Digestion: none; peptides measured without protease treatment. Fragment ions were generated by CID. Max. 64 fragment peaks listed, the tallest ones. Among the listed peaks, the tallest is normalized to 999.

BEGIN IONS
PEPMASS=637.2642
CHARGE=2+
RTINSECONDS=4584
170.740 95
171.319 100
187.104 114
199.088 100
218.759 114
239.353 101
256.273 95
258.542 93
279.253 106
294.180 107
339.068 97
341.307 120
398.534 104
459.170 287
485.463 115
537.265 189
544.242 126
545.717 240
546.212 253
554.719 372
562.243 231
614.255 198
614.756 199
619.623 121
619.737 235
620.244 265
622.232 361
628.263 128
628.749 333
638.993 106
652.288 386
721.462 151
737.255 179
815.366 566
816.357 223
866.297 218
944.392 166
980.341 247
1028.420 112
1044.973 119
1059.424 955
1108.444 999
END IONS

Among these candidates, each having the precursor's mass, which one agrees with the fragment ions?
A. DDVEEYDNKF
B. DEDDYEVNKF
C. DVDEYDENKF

Result: C, DVDEYDENKF. Counting the matched b and y ions gives 8 for A, 5 for B and 13 for C.

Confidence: high, 99%
Peak labels:
- 187.104: a2
- 294.180: y2
- 459.170: b4
- 537.265: y4
- 545.717: b9-H2O++
- 546.212: b9-NH3++
- 554.719: b9++
- 622.232: b5
- 628.263: prec-H2O++
- 628.749: prec-NH3++
- 652.288: y5
- 737.255: b6
- 815.366: y6
- 866.297: b7
- 944.392: y7
- 980.341: b8
- 1059.424: y8
- 1108.444: b9